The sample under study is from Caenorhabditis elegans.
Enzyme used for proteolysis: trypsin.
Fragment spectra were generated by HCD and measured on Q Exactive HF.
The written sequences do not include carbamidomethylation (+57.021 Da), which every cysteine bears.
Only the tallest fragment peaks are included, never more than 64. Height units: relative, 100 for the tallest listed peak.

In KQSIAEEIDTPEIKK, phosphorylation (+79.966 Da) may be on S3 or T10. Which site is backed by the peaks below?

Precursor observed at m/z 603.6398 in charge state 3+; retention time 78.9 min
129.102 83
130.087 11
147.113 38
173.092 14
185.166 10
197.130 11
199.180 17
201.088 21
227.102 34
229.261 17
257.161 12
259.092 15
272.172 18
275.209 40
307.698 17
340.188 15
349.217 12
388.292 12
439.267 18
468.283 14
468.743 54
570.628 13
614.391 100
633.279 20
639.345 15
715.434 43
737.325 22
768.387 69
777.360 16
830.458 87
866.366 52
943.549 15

Result: site S3, KQS[Phospho]IAEEIDTPEIKK. When tested against y6 at 715.434, y7 at 830.458 and b7 at 866.366, the placement at S3 holds and the placement at T10 does not.

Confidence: 0.99
Identified fragments:
* 129.102 = y1-H2O
* 130.087 = y1-NH3
* 147.113 = y1
* 173.092 = internal AE-CO
* 201.088 = internal AE
* 227.102 = internal PE
* 257.161 = b2
* 259.092 = internal EE
* 275.209 = y2
* 307.698 = y5++
* 340.188 = internal PEI
* 349.217 = y6-H2O++
* 388.292 = y3
* 439.267 = b4-H3PO4
* 468.283 = internal PEIK
* 614.391 = y5
* 639.345 = b6-H3PO4
* 715.434 = y6
* 737.325 = b6
* 768.387 = b7-H3PO4
* 830.458 = y7
* 866.366 = b7
* 943.549 = y8